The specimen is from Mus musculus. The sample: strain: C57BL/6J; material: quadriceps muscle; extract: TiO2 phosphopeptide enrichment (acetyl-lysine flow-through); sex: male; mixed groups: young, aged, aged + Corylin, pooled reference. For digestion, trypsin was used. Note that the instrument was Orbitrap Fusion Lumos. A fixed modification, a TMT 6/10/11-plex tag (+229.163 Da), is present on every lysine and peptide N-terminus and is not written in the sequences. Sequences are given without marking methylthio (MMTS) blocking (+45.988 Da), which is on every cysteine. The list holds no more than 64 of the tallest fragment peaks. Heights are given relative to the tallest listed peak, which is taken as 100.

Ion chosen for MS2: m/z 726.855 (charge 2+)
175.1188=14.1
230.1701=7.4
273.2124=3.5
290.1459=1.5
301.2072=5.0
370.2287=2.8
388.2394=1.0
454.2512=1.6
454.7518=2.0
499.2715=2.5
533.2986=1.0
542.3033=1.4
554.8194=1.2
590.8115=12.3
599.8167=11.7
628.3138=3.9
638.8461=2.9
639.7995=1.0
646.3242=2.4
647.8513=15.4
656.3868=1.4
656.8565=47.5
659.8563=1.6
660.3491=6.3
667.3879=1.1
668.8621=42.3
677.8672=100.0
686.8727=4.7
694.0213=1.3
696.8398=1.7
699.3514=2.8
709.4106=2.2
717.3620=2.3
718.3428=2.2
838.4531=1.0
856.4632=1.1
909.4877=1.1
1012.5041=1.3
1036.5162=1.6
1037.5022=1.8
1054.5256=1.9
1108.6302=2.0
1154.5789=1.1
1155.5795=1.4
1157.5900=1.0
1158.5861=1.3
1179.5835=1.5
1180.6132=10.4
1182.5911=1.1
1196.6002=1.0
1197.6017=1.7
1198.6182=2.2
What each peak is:
y1: 175.12
y2: 290.15
y5: 656.39
y7: 856.46
b1: 301.21
b9^2+: 639.80
y4-17: 542.30
y6-18: 709.41
y7-18: 838.45
y9-98: 1054.53
b2-98: 370.23
b3-98: 499.27
b4-98: 628.31
b5-98: 699.35
b7-98: 909.49
b8-98^2+: 533.30
b9-98: 1180.61
b9-98^2+: 590.81
a1: 273.21
precursor-98^2+: 677.87
precursor-17^2+: 718.34
cleaved tag: 230.17
Possible peptides:
1. AS[+79.9663]EEAPLRDR (almost certain, 99%)
Modified residues: phosphorylation on S2 | Chemical formula: C54[13C]4H99N17[15N]O23P | Monoisotopic mass: 1451.6973 Da | Bond coverage: 5 of 9